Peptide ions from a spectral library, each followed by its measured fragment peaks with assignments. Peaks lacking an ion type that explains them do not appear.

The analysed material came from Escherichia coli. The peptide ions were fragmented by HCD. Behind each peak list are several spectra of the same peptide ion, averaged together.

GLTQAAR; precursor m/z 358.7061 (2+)
175.120 = 100 [y1]
143.118 = 99 [a2]
546.302 = 79 [y5]
317.194 = 51 [y3]
445.253 = 39 [y4]
171.113 = 27 [b2]
428.226 = 18 [y4-NH3]
158.093 = 14 [y1-NH3]
230.114 = 13 [int. TQ]
246.157 = 12 [y2]
349.702 = 11 [parent-H2O^2]
229.130 = 8 [y2-NH3]
101.072 = 7 [Imm-Q]
212.104 = 6 [int. TQ-H2O]
112.088 = 6 [Imm-R-NH3]
Conf.: firm

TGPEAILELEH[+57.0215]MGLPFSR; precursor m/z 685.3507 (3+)
743.379 = 100 [y12^2]
835.440 = 84 [y14^2]
799.923 = 72 [y13^2]
676.377 = 61 [y6]
506.273 = 61 [y4]
807.417 = 55 [y7]
298.139 = 54 [int. PEA]
1001.499 = 41 [y8]
899.962 = 36 [y15^2]
501.252 = 32 [y8^2]
632.661 = 32 [y16^3]
330.181 = 31 [y6-NH3^2]
622.316 = 26 [y10^2]
175.119 = 26 [y1]
1130.540 = 25 [y9]
Conf.: good

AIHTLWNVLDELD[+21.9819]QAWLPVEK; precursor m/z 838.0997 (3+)
472.280 = 100 [y4]
322.190 = 49 [b3]
276.157 = 30 [y2]
258.147 = 30 [y2-H2O]
1096.064 = 29 [y18^2]
871.434 = 24 [b15^2]
304.179 = 24 [b3-H2O]
776.730 = 23 [y19^3]
239.115 = 23 [int. HT]
423.238 = 23 [b4]
988.996 = 21 [y16^2]
836.433 = 20 [b14^2 iso1]
197.130 = 19 [int. PV]
1045.539 = 19 [y17^2]
326.173 = 19 [int. PVE]
1464.706 = 18 [y12]
585.365 = 17 [y5]
518.313 = 15 [b5-H2O]
1577.793 = 15 [y13]
405.227 = 14 [b4-H2O]
1107.549 = 14 [y9]
835.917 = 13 [b14^2]
935.517 = 11 [b8]
1164.600 = 11 [y19^2]
842.484 = 10 [y7]
536.325 = 10 [b5]
Conf.: firm